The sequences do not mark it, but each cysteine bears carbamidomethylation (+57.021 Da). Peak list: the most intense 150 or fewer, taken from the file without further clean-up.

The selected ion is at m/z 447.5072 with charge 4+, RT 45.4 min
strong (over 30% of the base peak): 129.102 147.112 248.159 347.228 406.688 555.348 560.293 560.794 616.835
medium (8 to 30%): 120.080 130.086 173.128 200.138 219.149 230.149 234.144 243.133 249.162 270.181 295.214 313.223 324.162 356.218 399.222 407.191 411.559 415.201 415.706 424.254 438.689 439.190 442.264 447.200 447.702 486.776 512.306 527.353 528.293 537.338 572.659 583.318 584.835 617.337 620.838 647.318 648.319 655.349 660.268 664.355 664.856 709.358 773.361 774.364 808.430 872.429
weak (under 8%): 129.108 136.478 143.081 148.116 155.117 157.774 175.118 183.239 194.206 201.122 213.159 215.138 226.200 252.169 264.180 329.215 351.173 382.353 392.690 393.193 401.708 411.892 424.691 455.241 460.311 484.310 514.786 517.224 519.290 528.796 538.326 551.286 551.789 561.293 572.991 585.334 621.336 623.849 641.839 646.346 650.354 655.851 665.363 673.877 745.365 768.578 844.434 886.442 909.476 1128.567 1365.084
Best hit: AKLELIM[Oxidation]RPDGSIVTK (almost certain)
PTMs: oxidation on M7
Molecular formula: C78H139N21O24S
Monoisotopic mass: 1786.0023 Da
Backbone bonds with an ion: 12 of 15
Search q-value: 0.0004
From protein: DNA-directed RNA polymerase subunit beta (rpoB, A0A060HG39)
Position in protein: 166-181
Taxon: Nitrososphaera viennensis
Neutral mass: 1786.000 Da
Interpreted peaks: y(1)-H2O 129.102, y(1)-NH3 130.086, y(1) 147.112, y(1) isotope 148.116, int(SI-CO) 173.128, b(2) 200.138, int(SI) 201.122, int(IV) 213.159, int(LE-CO) 215.138, y(2)-H2O 230.149, int(LE) 243.133, y(2) 248.159, y(2) isotope 249.162, b(3)-H2O 295.214, b(3) 313.223, y(3)-H2O 329.215, y(3) 347.228, int(LEL) 356.218, y(11) 3+ 411.559, y(11) 3+ isotope 411.892, b(4)-H2O 424.254, b(4) 442.264, y(4) 460.311, int(KLEL) 484.310, y(9) 2+ 486.776, a(5) 527.353, y(10)-CH4SO 2+ 528.293, y(10)-CH4SO 2+ isotope 528.796, b(5)-H2O 537.338, b(5)-NH3 538.326, y(10)-H2O 2+ 551.286, y(10)-H2O 2+ isotope 551.789, b(5) 555.348, y(10) 2+ 560.293, y(10) 2+ isotope 560.794, y(10) 2+ 2nd isotope 561.293, y(15) 3+ 572.659, y(15) 3+ isotope 572.991, b(10)-H2O 2+ 583.318, y(11)-CH4SO 2+ 584.835, y(11)-CH4SO 2+ isotope 585.334, y(11) 2+ 616.835, y(11) 2+ isotope 617.337, b(11) 2+ 620.838, b(11) 2+ isotope 621.336, b(12)-H2O 2+ 655.349, b(12)-H2O 2+ isotope 655.851, b(12) 2+ 664.355, b(12) 2+ isotope 664.856, b(12) 2+ 2nd isotope 665.363

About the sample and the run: The sample originates from Nitrososphaera viennensis EN76. Conditions of this sample: strain: EN76; material: membrane protein complex (ammonia monooxygenase band); treatment: DSSO cross-linking; medium: freshwater medium with ammonium chloride and pyruvate, continuous culture; extract: DDM membrane extract, BN-PAGE band 7. Cleavage enzyme: trypsin. The measurements used Q Exactive HF as the mass spectrometer and HCD for fragmentation.